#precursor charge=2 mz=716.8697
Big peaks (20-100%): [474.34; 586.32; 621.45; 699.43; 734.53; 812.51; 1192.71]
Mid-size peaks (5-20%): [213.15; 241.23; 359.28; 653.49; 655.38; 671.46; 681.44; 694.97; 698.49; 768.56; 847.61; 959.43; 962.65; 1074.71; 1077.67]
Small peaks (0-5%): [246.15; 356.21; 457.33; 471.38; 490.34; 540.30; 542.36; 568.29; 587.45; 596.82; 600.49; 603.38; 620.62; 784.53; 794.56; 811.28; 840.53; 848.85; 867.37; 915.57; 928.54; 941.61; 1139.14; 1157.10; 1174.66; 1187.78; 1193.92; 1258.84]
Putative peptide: [Delta:H(2)C(2)]-TIDDDLLFDIAR
Reliability: 80%
Alternative assignments: something unlisted (20%)
Peaks accounted for:
y3: 359.28
y4: 474.34
y5: 621.45
y6: 734.53
y7: 847.61
y8: 962.65
y9: 1077.67
y10: 1192.71
y11^2: 653.49
b2: 241.23
b3: 356.21
b4: 471.38
b5: 586.32
b6: 699.43
b7: 812.51
b8: 959.43
b9: 1074.71
b10: 1187.78
b11: 1258.84
y10-H2O: 1174.66
b5-H2O: 568.29
b6-H2O: 681.44
b7-H2O: 794.56
b8-H2O: 941.61
a2: 213.15
a6: 671.46
b5 isotope: 587.45

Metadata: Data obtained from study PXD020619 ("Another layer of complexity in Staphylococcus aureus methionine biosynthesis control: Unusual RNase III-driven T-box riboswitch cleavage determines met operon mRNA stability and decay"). The sample was taken from Staphylococcus aureus subsp. aureus str. Newman. The sample: strain: Newman; material: cells; medium: chemically defined medium without methionine; treatment: methionine addition after methionine deprivation; dose: 10 mM methionine. The protease here was trypsin. Fragment tolerance: 0.5 m/z.